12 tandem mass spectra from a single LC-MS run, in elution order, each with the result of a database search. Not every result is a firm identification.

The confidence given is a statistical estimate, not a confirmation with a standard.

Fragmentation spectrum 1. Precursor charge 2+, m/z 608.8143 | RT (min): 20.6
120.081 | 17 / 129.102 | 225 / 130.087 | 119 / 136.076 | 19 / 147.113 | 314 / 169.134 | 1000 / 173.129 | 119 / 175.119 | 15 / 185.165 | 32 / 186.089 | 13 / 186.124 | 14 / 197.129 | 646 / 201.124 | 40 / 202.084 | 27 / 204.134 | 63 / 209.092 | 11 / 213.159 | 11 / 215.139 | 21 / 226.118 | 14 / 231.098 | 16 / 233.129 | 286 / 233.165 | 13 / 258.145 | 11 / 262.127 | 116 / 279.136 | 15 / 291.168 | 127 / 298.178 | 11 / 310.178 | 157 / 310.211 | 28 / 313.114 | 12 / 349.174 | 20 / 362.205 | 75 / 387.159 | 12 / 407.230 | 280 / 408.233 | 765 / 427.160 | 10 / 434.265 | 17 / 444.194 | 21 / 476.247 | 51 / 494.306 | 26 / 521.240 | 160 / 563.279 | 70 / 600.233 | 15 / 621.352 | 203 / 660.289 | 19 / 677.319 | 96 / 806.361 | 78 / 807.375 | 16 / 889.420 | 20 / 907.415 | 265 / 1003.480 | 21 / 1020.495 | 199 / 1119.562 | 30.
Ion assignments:
m/z 147.11: y1
m/z 204.13: y2
m/z 291.17: y3
m/z 362.21: y4
m/z 476.25: y5
m/z 563.28: y6
m/z 677.32: y7
m/z 806.36: y8
m/z 907.42: y9
m/z 1020.50: y10
m/z 1119.56: y11
m/z 197.13: b2
m/z 310.21: b3
m/z 129.10: y1-H2O
m/z 130.09: y1-NH3
m/z 186.12: y2-H2O
m/z 660.29: y7-NH3
m/z 1003.48: y10-NH3
m/z 169.13: a2
m/z 185.17: VI-CO internal
m/z 186.09: NA internal
m/z 202.08: NS internal
m/z 213.16: VI internal
m/z 215.14: IT internal
m/z 231.10: TE internal
Best candidate: PVITENSNASGK
Assignment confidence: 0.99
Modified residues: none; Elemental formula: C50H85N15O20; Mass error: +3.7 ppm; Bonds covered: 11 of 11; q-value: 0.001; Source protein: Outer membrane protein beta-barrel domain-containing protein (HMPREF9195_01351, A0AA87NQJ1); Position in protein: 204-215

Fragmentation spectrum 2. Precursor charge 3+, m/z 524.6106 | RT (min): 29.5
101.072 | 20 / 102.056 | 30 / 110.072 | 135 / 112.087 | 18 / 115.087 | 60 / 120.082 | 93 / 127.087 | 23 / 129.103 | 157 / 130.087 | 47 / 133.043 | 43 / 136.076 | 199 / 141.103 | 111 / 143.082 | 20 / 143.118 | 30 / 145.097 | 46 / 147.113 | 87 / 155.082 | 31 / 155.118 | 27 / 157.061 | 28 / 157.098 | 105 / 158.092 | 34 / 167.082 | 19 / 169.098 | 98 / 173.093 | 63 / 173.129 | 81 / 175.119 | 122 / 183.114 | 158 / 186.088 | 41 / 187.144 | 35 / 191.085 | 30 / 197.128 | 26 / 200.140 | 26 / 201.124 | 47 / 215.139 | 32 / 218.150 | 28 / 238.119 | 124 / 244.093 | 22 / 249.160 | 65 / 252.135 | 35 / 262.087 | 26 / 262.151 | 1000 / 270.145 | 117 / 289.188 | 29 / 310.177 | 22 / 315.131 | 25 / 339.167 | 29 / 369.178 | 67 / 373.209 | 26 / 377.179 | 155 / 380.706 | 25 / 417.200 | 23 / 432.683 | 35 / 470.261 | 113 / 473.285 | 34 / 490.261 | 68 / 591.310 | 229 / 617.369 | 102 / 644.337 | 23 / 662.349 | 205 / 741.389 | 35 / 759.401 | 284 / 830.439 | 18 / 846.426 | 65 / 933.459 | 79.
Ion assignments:
m/z 147.11: y1
m/z 218.15: y2
m/z 289.19: y3
m/z 145.10: y3^2+
m/z 186.09: b2
m/z 129.10: y1-H2O
m/z 130.09: y1-NH3
m/z 200.14: y2-H2O
m/z 201.12: y2-NH3
m/z 158.09: a2
m/z 102.06: Imm-E
m/z 110.07: Imm-H
Best candidate: ANIHM(+15.99)GITAENIAAK via the M+2 peak
Assignment confidence: 0.40

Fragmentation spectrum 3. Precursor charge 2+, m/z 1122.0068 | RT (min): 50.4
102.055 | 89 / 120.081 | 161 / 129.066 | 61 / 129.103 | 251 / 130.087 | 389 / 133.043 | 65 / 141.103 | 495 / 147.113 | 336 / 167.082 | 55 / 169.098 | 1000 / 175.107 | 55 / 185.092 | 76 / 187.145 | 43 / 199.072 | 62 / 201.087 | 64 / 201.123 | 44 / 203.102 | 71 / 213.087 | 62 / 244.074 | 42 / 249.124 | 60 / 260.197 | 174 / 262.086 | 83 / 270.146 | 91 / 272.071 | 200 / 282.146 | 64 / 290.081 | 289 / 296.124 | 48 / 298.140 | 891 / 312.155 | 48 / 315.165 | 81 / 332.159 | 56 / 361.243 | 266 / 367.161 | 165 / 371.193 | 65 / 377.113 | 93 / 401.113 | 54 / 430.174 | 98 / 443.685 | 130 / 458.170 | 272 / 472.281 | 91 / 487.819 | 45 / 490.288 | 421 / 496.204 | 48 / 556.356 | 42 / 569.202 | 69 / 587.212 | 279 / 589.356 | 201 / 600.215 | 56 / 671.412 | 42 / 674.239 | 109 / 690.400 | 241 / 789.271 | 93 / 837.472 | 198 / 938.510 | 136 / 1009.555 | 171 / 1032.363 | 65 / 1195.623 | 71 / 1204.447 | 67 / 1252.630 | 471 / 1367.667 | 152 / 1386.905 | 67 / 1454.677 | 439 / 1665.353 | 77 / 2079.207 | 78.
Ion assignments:
m/z 147.11: y1
m/z 260.20: y2
m/z 361.24: y3
m/z 490.29: y4
m/z 589.36: y5
m/z 690.40: y6
m/z 837.47: y7
m/z 938.51: y8
m/z 1009.56: y9
m/z 1195.62: y11
m/z 1252.63: y12
m/z 1367.67: y13
m/z 1454.68: y14
m/z 203.10: b2
m/z 371.19: b4
m/z 129.10: y1-H2O
m/z 130.09: y1-NH3
m/z 472.28: y4-H2O
m/z 185.09: b2-H2O
m/z 282.15: b3-H2O
m/z 175.11: a2
m/z 141.10: PA-CO internal
m/z 169.10: PA internal
m/z 201.09: AE internal
m/z 201.12: TV internal
m/z 249.12: TF internal
m/z 262.09: EC(+57.02)-CO internal
m/z 270.15: TPA internal
m/z 272.07: EC(+57.02)-H2O internal
m/z 290.08: EC(+57.02) internal
m/z 298.14: PAE internal
m/z 377.11: C(+57.02)ES internal
m/z 458.17: PAEC(+57.02) internal
m/z 587.21: PAEC(+57.02)E internal
m/z 674.24: PAEC(+57.02)ES internal
m/z 102.06: Imm-E
m/z 120.08: Imm-F
m/z 133.04: Imm-C(cam)
Best candidate: TTPAEC(+57.02)ESN(+0.98)GGEATFTVETLK
Assignment confidence: 0.90
Modified residues: carbamidomethylation on C6 and deamidation on N9; Elemental formula: C93H147N23O39S; Mass error: +1.9 ppm; Bonds covered: 15 of 20; Source protein: BIG2 domain-containing protein (HMPREF9195_00010, A0AA87TFW0); Position in protein: 389-409

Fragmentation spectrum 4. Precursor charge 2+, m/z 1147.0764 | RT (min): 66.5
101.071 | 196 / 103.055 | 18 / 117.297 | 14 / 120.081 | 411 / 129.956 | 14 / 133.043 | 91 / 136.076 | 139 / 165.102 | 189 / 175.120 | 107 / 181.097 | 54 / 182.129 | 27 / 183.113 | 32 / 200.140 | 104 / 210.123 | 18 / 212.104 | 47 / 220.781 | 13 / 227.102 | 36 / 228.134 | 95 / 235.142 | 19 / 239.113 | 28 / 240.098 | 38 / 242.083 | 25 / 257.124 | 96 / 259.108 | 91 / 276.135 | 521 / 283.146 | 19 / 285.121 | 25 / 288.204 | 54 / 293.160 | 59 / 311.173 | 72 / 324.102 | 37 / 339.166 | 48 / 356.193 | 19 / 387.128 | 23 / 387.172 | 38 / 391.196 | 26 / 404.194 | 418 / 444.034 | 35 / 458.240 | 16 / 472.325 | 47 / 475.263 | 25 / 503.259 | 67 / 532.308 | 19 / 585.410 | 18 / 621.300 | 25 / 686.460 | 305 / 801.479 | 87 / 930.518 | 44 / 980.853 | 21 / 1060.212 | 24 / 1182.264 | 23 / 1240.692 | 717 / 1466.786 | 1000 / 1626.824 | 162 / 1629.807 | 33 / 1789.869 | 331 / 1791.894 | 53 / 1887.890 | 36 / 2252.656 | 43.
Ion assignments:
m/z 175.12: y1
m/z 288.20: y2
m/z 472.33: y4
m/z 585.41: y5
m/z 686.46: y6
m/z 801.48: y7
m/z 930.52: y8
m/z 1240.69: y11
m/z 1466.79: y13
m/z 1626.82: y14
m/z 1789.87: y15
m/z 276.14: b2
m/z 404.19: b3
m/z 503.26: b4
m/z 259.11: b2-NH3
m/z 387.17: b3-NH3
m/z 200.14: QV-CO internal
m/z 212.10: PN internal
m/z 227.10: PE internal
m/z 228.13: QV internal
m/z 257.12: QQ internal
m/z 311.17: PNV internal
m/z 324.10: YC(+57.02) internal
m/z 356.19: QQV internal
m/z 391.20: QVY internal
m/z 101.07: Imm-Q
m/z 120.08: Imm-F
m/z 133.04: Imm-C(cam)
m/z 136.08: Imm-Y
Best candidate: FQQVYC(+57.02)PEPNVEDTIAILR via the M+1 peak
Assignment confidence: 0.99
Modified residues: carbamidomethylation on C6; Elemental formula: C102H158N26O32S; Bonds covered: 13 of 18; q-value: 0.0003; Source protein: Chaperone protein ClpB (clpB, A0AA87TF51); Position in protein: 333-351

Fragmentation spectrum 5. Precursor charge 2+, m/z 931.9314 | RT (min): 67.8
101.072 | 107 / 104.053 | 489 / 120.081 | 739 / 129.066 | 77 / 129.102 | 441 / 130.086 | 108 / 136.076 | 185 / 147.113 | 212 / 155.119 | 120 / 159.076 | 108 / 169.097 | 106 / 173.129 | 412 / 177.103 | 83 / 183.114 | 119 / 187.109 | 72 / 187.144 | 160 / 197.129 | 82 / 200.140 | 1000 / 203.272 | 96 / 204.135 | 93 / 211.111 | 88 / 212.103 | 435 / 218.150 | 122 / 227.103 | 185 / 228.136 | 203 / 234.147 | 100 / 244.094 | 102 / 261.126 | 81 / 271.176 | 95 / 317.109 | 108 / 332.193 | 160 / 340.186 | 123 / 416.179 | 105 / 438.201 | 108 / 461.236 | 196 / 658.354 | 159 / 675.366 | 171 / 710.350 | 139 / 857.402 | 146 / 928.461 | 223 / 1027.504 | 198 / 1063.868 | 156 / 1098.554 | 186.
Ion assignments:
m/z 147.11: y1
m/z 218.15: y2
m/z 332.19: y3
m/z 461.24: y4
m/z 675.37: y6
m/z 159.08: b2
m/z 129.10: y1-H2O
m/z 130.09: y1-NH3
m/z 200.14: y2-H2O
m/z 317.11: DNS internal
m/z 416.18: DNSV internal
m/z 104.05: Imm-M
m/z 120.08: Imm-F
Best candidate: TGMGFDNSVFMTIENAK via the M+1 peak
Assignment confidence: 0.90
Modified residues: none; Elemental formula: C80H124N20O27S2; Bonds covered: 6 of 16; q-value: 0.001; Source protein: ABC3 transporter permease protein domain-containing protein (HMPREF9195_02233, A0AA87TE22); Position in protein: 186-202

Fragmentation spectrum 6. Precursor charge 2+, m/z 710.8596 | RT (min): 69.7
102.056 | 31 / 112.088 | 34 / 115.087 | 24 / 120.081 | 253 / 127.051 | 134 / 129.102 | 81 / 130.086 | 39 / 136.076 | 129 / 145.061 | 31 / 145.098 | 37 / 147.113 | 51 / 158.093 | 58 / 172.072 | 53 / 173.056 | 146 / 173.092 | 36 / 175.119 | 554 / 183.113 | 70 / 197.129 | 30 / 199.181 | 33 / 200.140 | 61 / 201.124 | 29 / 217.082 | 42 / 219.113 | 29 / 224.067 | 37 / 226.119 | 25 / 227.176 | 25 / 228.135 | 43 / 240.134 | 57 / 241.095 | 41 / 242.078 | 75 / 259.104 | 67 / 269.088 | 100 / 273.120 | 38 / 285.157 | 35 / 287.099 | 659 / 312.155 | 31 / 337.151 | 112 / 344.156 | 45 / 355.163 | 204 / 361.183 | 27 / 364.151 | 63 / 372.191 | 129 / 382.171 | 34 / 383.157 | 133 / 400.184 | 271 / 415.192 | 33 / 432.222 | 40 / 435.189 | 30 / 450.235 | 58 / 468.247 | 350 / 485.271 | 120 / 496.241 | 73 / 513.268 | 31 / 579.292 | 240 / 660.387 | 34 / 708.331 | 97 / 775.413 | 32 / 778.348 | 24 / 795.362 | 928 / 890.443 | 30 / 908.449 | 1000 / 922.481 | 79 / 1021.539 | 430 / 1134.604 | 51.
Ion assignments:
m/z 175.12: y1
m/z 361.18: y3
m/z 432.22: y4
m/z 579.29: y5
m/z 708.33: y6
m/z 795.36: y7
m/z 908.45: y8
m/z 1021.54: y9
m/z 1134.60: y10
m/z 173.06: b2
m/z 287.10: b3
m/z 400.18: b4
m/z 513.27: b5
m/z 158.09: y1-NH3
m/z 273.12: y2-NH3
m/z 344.16: y3-NH3
m/z 415.19: y4-NH3
m/z 778.35: y7-NH3
m/z 890.44: y8-H2O
m/z 269.09: b3-H2O
m/z 382.17: b4-H2O
m/z 383.16: b4-NH3
m/z 496.24: b5-NH3
m/z 145.06: a2
m/z 259.10: a3
m/z 372.19: a4
m/z 485.27: a5
m/z 172.07: GN internal
m/z 183.11: IS-H2O internal
m/z 199.18: LL-CO internal
m/z 200.14: NL-CO internal
m/z 201.12: IS internal
m/z 217.08: SE internal
m/z 219.11: FA internal
m/z 227.18: LL internal
m/z 228.14: NL internal
m/z 285.16: GNL internal
m/z 364.15: SEF internal
m/z 435.19: SEFA internal
m/z 102.06: Imm-E
m/z 112.09: Imm-R-NH3
m/z 120.08: Imm-F
Best candidate: N(+0.98)GNLLISEFAADR
Assignment confidence: 0.70
Not ruled out: NGN(+0.98)LLISEFAADR, probability 0.25
Localization is not certain.
Source protein: 6-bladed beta-propeller (HMPREF9195_01693, A0AA87TE89); Position in protein: 206-218

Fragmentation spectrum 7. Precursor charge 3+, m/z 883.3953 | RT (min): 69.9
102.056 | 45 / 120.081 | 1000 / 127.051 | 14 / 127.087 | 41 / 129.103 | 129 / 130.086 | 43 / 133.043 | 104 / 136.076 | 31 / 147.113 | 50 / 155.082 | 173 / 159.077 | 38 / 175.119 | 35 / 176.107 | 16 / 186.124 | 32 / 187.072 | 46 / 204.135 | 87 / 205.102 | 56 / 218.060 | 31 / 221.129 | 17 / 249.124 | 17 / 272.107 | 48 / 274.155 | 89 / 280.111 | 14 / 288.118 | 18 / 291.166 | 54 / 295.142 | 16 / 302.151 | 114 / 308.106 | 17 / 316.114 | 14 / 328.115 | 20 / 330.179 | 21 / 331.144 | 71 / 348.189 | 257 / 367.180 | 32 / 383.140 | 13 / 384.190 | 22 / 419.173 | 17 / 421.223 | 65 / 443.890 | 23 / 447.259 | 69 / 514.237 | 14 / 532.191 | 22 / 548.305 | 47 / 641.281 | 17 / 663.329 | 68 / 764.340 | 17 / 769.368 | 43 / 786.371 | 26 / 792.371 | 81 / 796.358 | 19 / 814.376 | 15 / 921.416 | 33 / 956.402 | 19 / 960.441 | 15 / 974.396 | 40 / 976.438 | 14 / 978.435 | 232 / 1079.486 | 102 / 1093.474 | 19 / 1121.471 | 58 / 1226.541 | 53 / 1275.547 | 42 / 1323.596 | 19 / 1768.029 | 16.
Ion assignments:
m/z 147.11: y1
m/z 204.14: y2
m/z 291.17: y3
m/z 348.19: y4
m/z 447.26: y5
m/z 548.31: y6
m/z 663.33: y7
m/z 792.37: y8
m/z 921.42: y9
m/z 978.44: y10
m/z 1079.49: y11
m/z 1226.54: y12
m/z 764.34: y15^2+
m/z 272.11: b2
m/z 514.24: b4
m/z 814.38: b8
m/z 974.40: b9
m/z 1121.47: b10
m/z 1275.55: b12
m/z 129.10: y1-H2O
m/z 130.09: y1-NH3
m/z 186.12: y2-H2O
m/z 330.18: y4-H2O
m/z 960.44: y10-H2O
m/z 367.18: b3-H2O
m/z 796.36: b8-H2O
m/z 956.40: b9-H2O
m/z 1093.47: a10
m/z 127.09: PG-CO internal
m/z 155.08: PG internal
m/z 159.08: TG internal
m/z 187.07: EG internal
m/z 221.13: FT-CO internal
m/z 249.12: FT internal
m/z 280.11: C(+57.02)F-CO internal
m/z 288.12: TGE internal
m/z 295.14: FF internal
m/z 302.15: FPG internal
m/z 308.11: C(+57.02)F internal
m/z 316.11: GEE internal
m/z 102.06: Imm-E
m/z 120.08: Imm-F
m/z 133.04: Imm-C(cam)
Best candidate: C(+39.99)KIEGSGVC(+57.02)FPGFFTGEEDTVGSGK
Assignment confidence: 0.75

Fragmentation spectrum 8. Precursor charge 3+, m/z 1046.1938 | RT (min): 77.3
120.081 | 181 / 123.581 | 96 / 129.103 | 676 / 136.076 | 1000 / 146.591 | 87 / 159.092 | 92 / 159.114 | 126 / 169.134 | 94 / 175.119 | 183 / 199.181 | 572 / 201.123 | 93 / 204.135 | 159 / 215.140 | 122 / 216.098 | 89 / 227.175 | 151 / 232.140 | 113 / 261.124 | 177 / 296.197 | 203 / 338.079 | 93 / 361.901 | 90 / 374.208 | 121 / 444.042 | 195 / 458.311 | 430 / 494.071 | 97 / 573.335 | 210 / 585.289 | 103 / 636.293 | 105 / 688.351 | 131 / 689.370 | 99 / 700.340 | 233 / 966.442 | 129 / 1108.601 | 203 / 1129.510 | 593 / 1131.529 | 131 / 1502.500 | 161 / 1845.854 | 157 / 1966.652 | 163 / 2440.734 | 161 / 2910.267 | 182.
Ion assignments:
m/z 175.12: y1
m/z 232.14: y2
m/z 458.31: y4
m/z 573.34: y5
m/z 688.35: y6
m/z 966.44: y8
m/z 1129.51: y9
m/z 136.08: Imm-Y
Best candidate: KINTVTGTLSDLTGYSNLQYYDDDLLGR via the M+1 peak
Assignment confidence: 0.90
Modified residues: none; Elemental formula: C137H215N35O49; Bonds covered: 7 of 27; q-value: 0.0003; Source protein: Methyl-accepting transducer domain-containing protein (HMPREF9195_01972, A0AA87NPC6); Position in protein: 225-252

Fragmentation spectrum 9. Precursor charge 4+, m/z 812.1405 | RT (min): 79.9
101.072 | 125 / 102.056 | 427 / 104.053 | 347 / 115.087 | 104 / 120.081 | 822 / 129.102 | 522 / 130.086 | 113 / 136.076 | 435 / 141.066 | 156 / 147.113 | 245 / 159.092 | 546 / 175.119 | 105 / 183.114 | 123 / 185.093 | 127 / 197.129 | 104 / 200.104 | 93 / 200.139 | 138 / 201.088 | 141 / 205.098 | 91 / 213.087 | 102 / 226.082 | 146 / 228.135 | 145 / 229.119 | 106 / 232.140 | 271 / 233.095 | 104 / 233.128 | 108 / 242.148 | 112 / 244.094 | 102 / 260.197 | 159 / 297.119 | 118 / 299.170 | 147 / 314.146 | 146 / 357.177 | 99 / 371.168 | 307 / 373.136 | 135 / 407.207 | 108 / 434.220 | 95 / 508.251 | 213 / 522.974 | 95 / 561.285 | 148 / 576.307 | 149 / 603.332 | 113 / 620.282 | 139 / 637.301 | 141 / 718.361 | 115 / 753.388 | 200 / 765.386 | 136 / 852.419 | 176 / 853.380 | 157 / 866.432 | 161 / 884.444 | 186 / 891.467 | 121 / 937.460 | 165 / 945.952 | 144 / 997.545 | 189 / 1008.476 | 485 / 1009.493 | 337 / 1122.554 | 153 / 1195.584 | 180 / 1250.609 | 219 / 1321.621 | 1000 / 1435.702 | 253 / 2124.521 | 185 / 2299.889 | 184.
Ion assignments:
m/z 175.12: y1
m/z 232.14: y2
m/z 508.25: y4
m/z 637.30: y5
m/z 765.39: y6
m/z 1008.48: y8
m/z 561.29: y9^2+
m/z 1250.61: y10
m/z 1321.62: y11
m/z 753.39: y13^2+
m/z 852.42: b8
m/z 200.10: GAA internal
m/z 299.17: NAI internal
m/z 314.15: AQN internal
m/z 357.18: ELN internal
m/z 373.14: ADEG internal
m/z 101.07: Imm-Q
m/z 102.06: Imm-E
m/z 104.05: Imm-M
m/z 120.08: Imm-F
Best candidate: SKGFGFVEMADEGAAQNAIAELNEKEFEGR via the M+1 peak
Assignment confidence: 0.85
Modified residues: none; Elemental formula: C140H214N38O49S; Bonds covered: 11 of 29; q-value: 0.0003; Source protein: RRM domain-containing protein (HMPREF9195_00380, A0AA87TFL9); Position in protein: 43-72

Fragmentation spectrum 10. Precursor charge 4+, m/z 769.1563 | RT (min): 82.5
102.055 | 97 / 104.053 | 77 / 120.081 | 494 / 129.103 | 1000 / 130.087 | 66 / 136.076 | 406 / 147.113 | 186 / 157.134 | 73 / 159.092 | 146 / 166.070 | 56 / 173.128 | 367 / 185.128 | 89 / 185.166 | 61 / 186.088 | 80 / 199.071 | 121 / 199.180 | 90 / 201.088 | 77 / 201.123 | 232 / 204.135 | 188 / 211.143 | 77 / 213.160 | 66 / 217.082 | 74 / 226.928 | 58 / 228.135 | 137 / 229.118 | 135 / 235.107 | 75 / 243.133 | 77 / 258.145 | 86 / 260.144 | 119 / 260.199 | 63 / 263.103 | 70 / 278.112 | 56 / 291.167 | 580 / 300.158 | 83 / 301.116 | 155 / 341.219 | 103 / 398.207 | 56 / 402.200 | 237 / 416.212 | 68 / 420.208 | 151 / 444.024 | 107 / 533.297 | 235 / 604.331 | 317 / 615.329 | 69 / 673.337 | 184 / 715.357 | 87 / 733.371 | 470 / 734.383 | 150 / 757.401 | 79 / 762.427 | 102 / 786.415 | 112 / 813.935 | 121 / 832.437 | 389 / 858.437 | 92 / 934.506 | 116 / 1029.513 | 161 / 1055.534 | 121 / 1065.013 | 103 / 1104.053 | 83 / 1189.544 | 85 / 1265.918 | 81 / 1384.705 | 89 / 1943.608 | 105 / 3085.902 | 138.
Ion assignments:
m/z 147.11: y1
m/z 204.14: y2
m/z 291.17: y3
m/z 420.21: y4
m/z 533.30: y5
m/z 604.33: y6
m/z 733.37: y7
m/z 832.44: y8
m/z 260.14: b2
m/z 673.34: b6
m/z 786.42: b7
m/z 757.40: b14^2+
m/z 813.94: b15^2+
m/z 129.10: y1-H2O
m/z 130.09: y1-NH3
m/z 402.20: y4-H2O
m/z 258.15: y5-H2O^2+
m/z 715.36: y7-H2O
m/z 1055.53: b20-H2O^2+
m/z 300.16: GEL internal
m/z 301.12: DNA internal
m/z 341.22: LIN internal
m/z 102.06: Imm-E
m/z 104.05: Imm-M
Best candidate: MKDNAILINTGRGELVDTDALVEALESGK via the M+1 peak
Assignment confidence: 0.90
Modified residues: none; Elemental formula: C130H222N36O47S; Bonds covered: 13 of 28; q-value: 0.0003; Source protein: D-lactate dehydrogenase (HMPREF9195_01426, A0AA87NM46); Position in protein: 224-252

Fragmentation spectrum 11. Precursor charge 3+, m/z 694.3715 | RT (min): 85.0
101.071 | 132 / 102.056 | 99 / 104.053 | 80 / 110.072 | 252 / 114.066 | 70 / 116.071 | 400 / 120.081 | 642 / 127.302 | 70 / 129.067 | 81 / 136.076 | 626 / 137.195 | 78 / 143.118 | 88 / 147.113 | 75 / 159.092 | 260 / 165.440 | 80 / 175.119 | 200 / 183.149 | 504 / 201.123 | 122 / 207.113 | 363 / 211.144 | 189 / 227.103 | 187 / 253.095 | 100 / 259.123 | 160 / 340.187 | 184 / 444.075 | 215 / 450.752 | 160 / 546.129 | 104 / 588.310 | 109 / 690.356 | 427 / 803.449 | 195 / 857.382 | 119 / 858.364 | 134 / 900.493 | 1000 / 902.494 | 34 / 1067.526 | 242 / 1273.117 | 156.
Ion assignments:
m/z 175.12: y1
m/z 690.36: y5
m/z 803.45: y6
m/z 900.49: y7
m/z 450.75: y7^2+
m/z 857.38: b8
m/z 1067.53: b10
m/z 207.11: a2
m/z 183.15: PL-CO internal
m/z 211.14: PL internal
m/z 253.10: HD internal
m/z 340.19: PLE internal
m/z 102.06: Imm-E
m/z 110.07: Imm-H
m/z 120.08: Imm-F
Best candidate: SFADALHDPLIPLELIC(+57.02)R via the M+1 peak
Assignment confidence: 0.90
Modified residues: carbamidomethylation on C17; Elemental formula: C94H150N24O27S; Bonds covered: 6 of 17; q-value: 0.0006; Source protein: tRNA uridine 5-carboxymethylaminomethyl modification enzyme MnmG (mnmG, A0AA87NN89); Position in protein: 525-542

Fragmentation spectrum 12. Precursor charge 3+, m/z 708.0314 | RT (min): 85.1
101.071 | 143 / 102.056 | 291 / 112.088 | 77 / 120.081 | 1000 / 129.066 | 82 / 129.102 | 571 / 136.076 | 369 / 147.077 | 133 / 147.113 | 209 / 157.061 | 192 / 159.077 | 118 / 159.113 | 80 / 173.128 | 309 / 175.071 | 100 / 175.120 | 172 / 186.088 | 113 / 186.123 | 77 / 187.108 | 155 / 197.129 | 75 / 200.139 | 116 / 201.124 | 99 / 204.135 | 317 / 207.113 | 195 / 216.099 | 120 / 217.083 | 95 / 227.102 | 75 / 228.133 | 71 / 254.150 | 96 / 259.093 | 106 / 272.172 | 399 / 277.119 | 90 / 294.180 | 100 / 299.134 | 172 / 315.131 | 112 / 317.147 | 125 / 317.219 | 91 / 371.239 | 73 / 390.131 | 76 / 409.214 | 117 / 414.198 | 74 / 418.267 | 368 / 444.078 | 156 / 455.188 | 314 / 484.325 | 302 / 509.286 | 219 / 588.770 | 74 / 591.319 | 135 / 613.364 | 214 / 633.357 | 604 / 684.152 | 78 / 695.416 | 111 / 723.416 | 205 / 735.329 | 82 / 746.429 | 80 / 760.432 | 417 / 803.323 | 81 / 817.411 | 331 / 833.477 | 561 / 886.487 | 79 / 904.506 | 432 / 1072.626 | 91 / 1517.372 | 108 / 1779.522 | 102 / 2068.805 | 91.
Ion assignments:
m/z 147.11: y1
m/z 204.14: y2
m/z 317.22: y3
m/z 159.11: y3^2+
m/z 418.27: y4
m/z 633.36: y6
m/z 833.48: y8
m/z 904.51: y9
m/z 175.07: b2
m/z 129.10: y1-H2O
m/z 186.12: y2-H2O
m/z 187.11: y2-NH3
m/z 201.12: y4-NH3^2+
m/z 157.06: b2-H2O
m/z 315.13: b4-H2O
m/z 414.20: b5-H2O
m/z 803.32: b8-NH3
m/z 147.08: a2
m/z 299.13: SQT-H2O internal
m/z 317.15: SQT internal
m/z 101.07: Imm-Q
m/z 102.06: Imm-E
Best candidate: SSASVEQMVAN(+0.98)IASISQTLGK
Assignment confidence: 0.60
Not ruled out: SSASVEQ(+0.98)MVANIASISQTLGK, probability 0.30
Source protein: Methyl-accepting chemotaxis protein (HMPREF9195_00703, A0AA87TFD2); Position in protein: 443-463

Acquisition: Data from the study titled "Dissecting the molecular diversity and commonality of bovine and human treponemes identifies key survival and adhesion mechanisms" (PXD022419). For digestion, trypsin was used. These spectra were measured on Q Exactive.